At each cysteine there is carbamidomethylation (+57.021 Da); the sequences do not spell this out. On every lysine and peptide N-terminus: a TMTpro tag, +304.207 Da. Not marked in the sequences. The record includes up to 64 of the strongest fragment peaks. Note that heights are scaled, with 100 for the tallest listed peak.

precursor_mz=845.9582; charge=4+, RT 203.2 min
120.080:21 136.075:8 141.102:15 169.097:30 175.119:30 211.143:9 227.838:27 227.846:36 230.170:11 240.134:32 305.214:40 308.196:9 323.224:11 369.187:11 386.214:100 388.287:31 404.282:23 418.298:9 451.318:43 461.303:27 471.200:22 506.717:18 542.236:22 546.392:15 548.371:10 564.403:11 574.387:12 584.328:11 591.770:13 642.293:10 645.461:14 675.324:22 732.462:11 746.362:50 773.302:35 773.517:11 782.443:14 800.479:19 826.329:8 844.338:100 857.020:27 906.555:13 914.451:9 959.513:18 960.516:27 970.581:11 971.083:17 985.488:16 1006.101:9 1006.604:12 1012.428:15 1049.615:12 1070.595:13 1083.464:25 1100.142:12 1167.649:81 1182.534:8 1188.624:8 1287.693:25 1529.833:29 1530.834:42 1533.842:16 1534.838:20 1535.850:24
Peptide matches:
  S[+79.9663]DGEAPAAVTSAQVIKPPLIFVDPNR | secure
Molecular formula: C136[13C]14H245N34[15N]4O47P; Error: -0.0 ppm; Matched intensity: 60%; From protein: Treacle protein (TCOF1, Q13428); Protein positions: 941-966; Protein's organism: Homo sapiens; Specificity: one end was not made by the enzyme
Interpreted peaks: 120.080 immonium F, 141.102 internal AP-CO, 169.097 internal AP, 175.119 y1, 211.143 internal PL, 240.134 internal APA, 305.214 intact tag, 308.196 internal PPL, 369.187 y3-NH3, 386.214 y3, 546.392 internal IK, 584.328 y10^2, 645.461 internal VIK, 675.324 b4-H3PO4, 746.362 b5-H3PO4, 773.302 b4, 773.517 internal QVIK, 800.479 y11^2, 826.329 b5-H2O, 844.338 b5, 857.020 y12^2, 906.555 y13^2, 914.451 b7-H3PO4, 970.581 y14^2, 971.083 y14^2 iso1, 985.488 b8-H3PO4, 1006.101 y15^2, 1006.604 y15^2 iso1, 1012.428 b7, 1049.615 y16^2, 1070.595 y9, 1083.464 b8, 1100.142 y17^2, 1167.649 y10, 1182.534 b9

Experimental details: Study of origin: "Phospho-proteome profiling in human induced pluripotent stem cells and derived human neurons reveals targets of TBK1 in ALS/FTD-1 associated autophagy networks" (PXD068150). Biological source: Homo sapiens. Recorded for this sample: method: TMTpro 18-plex, Orbitrap HCD MS2. The digesting enzyme was trypsin. Fragmentation: HCD.